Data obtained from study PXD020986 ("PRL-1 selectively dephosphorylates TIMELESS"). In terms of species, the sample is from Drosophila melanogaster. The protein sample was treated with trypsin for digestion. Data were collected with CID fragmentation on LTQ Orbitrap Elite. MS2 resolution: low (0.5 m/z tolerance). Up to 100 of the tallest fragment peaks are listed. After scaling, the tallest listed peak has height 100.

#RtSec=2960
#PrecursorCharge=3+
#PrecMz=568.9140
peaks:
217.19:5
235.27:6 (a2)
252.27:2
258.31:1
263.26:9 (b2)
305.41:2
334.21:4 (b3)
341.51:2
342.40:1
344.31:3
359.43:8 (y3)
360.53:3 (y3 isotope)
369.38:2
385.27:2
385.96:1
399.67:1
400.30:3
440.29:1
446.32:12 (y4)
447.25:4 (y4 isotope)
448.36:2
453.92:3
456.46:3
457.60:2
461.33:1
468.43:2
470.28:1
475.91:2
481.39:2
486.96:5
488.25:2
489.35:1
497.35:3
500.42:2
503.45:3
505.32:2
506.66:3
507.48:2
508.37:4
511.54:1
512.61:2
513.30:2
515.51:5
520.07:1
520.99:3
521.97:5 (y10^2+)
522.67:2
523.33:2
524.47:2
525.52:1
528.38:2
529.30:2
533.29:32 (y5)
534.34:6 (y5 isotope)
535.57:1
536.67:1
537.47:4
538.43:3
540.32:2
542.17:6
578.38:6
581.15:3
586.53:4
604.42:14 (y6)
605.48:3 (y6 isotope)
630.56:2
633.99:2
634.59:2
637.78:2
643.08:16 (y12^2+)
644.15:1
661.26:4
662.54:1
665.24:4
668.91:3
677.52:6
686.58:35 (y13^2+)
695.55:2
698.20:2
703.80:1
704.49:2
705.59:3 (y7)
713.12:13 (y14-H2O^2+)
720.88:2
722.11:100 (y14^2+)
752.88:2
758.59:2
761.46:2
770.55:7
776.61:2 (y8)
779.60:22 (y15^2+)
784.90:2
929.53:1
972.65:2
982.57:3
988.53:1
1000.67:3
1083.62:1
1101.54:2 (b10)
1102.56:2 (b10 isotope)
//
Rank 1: FDASELEDATASSPSR plus a sodium ion in place of a proton (+21.982 Da), site not determined (90%)
Protein match: Protein timeless (tim, P49021)
Residues: 1118-1133
Taxon: Drosophila melanogaster
Observed mass: 1703.720 Da